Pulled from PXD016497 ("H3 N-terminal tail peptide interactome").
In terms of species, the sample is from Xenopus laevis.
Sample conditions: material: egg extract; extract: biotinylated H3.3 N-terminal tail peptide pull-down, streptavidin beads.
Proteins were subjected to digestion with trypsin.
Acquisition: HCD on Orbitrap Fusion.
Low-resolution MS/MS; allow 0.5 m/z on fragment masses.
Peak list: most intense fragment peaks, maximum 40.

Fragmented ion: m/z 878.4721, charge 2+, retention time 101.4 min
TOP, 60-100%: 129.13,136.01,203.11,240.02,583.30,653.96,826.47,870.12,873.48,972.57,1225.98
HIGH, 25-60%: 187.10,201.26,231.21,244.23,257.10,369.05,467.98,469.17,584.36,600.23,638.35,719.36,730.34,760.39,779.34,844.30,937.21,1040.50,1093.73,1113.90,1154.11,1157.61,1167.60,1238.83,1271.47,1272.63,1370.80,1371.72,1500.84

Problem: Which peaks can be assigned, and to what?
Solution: 129.13 y1-H2O, 873.48 y7, 972.57 y8, 760.39 y6, 257.10 b2, 1370.80 y12, 1371.72 y12 iso1, 600.23 b5

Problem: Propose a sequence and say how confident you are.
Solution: QQEVDALVLELEELK (confidence 99%)

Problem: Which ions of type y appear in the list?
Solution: y6, y7, y8 and y12.

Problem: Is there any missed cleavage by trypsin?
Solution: Missed cleavages: none.

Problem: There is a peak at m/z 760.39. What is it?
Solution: That peak, m/z 760.39, is y6: the last 6 residues (ELEELK), charge 1+.